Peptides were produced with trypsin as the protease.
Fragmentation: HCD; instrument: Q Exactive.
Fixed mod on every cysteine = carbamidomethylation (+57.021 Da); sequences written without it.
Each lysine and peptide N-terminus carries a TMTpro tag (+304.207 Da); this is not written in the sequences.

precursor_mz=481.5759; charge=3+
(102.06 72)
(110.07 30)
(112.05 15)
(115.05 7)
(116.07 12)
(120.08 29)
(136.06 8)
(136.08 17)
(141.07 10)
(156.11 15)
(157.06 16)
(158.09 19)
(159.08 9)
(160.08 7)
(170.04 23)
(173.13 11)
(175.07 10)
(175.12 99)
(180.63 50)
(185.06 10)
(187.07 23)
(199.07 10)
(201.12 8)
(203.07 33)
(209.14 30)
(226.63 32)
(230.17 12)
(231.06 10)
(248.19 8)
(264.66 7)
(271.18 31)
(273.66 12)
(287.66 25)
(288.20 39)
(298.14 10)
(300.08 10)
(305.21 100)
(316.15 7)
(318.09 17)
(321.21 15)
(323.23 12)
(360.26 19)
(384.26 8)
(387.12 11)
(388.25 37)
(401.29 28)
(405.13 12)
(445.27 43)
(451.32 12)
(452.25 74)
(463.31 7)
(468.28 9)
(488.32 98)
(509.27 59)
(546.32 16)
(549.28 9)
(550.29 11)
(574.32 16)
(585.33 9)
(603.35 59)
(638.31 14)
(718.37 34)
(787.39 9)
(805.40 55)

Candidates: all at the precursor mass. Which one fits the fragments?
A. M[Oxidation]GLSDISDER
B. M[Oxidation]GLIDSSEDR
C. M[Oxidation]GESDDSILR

C
Matched b and y ions stand at 3 for A, 3 for B and 10 for C.

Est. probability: 0.99
Marked peaks:
102.06  E immonium
158.09  y1-NH3
159.08  int. GE-CO
173.13  int. SI-CO
175.07  int. SD-CO
175.12  y1
185.06  int. SD-H2O
187.07  int. GE
201.12  int. SI
203.07  int. SD
231.06  int. DD
271.18  y2-NH3
288.20  y2
298.14  int. DSI-H2O
300.08  int. SDD-H2O
305.21  tag ion
316.15  int. DSI
318.09  int. SDD
384.26  y3-NH3
401.29  y3
405.13  int. SDDS
445.27  b2-CH4SO
452.25  b1
488.32  y4
509.27  b2
574.32  b3-CH4SO
585.33  y5-H2O
603.35  y5
638.31  b3
718.37  y6
787.39  y7-H2O
805.40  y7